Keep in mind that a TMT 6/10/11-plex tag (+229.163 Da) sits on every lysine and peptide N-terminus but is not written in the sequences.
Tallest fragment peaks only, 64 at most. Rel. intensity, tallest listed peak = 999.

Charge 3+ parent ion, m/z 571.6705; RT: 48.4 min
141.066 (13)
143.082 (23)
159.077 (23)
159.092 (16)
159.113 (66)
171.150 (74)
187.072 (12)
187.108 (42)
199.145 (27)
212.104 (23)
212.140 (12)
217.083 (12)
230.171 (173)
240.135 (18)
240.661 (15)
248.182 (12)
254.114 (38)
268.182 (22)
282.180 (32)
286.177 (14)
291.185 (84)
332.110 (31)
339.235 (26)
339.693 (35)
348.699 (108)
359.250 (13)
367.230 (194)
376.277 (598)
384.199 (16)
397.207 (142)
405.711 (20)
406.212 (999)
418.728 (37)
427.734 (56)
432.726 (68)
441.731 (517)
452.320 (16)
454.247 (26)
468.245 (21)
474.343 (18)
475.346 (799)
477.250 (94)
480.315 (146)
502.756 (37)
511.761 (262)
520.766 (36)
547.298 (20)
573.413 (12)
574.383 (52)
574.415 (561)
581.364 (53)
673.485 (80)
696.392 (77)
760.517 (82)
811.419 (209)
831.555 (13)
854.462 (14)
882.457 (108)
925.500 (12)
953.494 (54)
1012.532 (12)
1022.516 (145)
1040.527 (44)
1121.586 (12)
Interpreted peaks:
ion	m/z
y(1)	376.277
y(2)	475.346
y(3)	574.415
y(4)	673.485
y(5)	760.517
y(6)	831.555
b(1)	367.230
b(2)	480.315
b(2)^2	240.661
b(3)	581.364
b(3)^2	291.185
b(4)	696.392
b(4)^2	348.699
b(5)	811.419
b(5)^2	406.212
b(6)	882.457
b(6)^2	441.731
b(7)	953.494
b(7)^2	477.250
b(8)	1040.527
b(8)^2	520.766
y(1)-17	359.250
b(3)-18^2	282.180
b(4)-18^2	339.693
b(5)-18^2	397.207
b(6)-18^2	432.726
b(7)-18^2	468.245
b(8)-18	1022.516
b(8)-18^2	511.761
b(9)-18	1121.586
a(1)	339.235
a(2)	452.320
a(6)	854.462
a(7)	925.500
a(8)	1012.532
internal AS-18	141.066
internal AA	143.082
internal AS	159.077
internal SV-28	159.113
internal VV-28	171.150
internal DA	187.072
internal SV	187.108
internal VV	199.145
internal TD	217.083
internal SVV	286.177
internal TDD	332.110
tag ion	230.171
Ranked matches: {"HLTDDAASVVVK": "99%"}
Molecular formula: C70[13C]8H131N17[15N]2O23; Mass error: +1.3 ppm; Intensity explained: 93%; Backbone bonds with an ion: 11 of 11; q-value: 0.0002; Protein match: Bent, isoform F (bt, D1YSG0); Residues: 6610-6621; Neutral mass: 1711.990 Da

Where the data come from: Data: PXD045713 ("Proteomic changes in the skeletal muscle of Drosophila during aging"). Species: Drosophila melanogaster. Experimental condition: run type: fraction series; strain: w1118; material: thorax (skeletal muscle), male; mixed conditions: age 1 week and 8 weeks; fraction: 15. Proteolysis was carried out with trypsin. Spectra were acquired by HCD fragmentation; the instrument was Orbitrap Fusion.